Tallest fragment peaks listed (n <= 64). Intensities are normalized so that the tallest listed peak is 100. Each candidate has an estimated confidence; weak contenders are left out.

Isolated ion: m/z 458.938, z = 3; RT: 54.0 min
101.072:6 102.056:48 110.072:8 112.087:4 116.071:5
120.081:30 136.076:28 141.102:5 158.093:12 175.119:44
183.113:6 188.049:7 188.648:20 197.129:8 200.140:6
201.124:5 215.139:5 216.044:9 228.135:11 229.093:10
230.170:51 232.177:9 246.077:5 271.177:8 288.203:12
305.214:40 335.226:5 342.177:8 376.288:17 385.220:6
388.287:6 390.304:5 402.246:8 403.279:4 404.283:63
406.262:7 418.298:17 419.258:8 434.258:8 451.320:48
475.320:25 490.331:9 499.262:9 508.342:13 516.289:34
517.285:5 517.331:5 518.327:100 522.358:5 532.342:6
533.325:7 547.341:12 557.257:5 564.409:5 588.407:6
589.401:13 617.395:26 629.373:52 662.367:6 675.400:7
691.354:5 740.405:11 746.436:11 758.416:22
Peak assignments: [(518.327, "b2"), (404.283, "b1"), (629.373, "y5"), (102.056, "immonium E"), (175.119, "y1"), (305.214, "whole tag"), (516.289, "y4"), (617.395, "b3"), (758.416, "y6"), (376.288, "a1"), (589.401, "a3"), (288.203, "y2"), (158.093, "y1-17"), (740.405, "y6-18"), (228.135, "LN internal"), (746.436, "b4"), (229.093, "NN internal"), (499.262, "y4-17"), (490.331, "a2"), (402.246, "y3"), (271.177, "y2-17"), (342.177, "LNN internal"), (385.220, "y3-17"), (200.140, "LN-28 internal"), (112.087, "immonium R-17")]
Possible sequences: {"(tmtpro)-VNVELNNIR": "high"}
Chemical formula: C53[13C]7H104N16[15N]2O18 | Calculated mass: 1373.7952 Da | Observed mass: 1373.792 Da

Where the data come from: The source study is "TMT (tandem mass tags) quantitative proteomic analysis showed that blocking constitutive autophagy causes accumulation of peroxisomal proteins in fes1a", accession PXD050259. The analysed material came from Arabidopsis thaliana. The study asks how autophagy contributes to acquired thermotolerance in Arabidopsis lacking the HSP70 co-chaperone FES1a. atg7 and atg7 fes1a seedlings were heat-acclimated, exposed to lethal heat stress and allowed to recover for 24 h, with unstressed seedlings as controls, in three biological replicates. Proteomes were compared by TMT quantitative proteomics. Sample details: material: seedlings; medium: MS solid medium. Cleavage enzyme: trypsin. MS instrument: Q Exactive HF | fragmentation: HCD.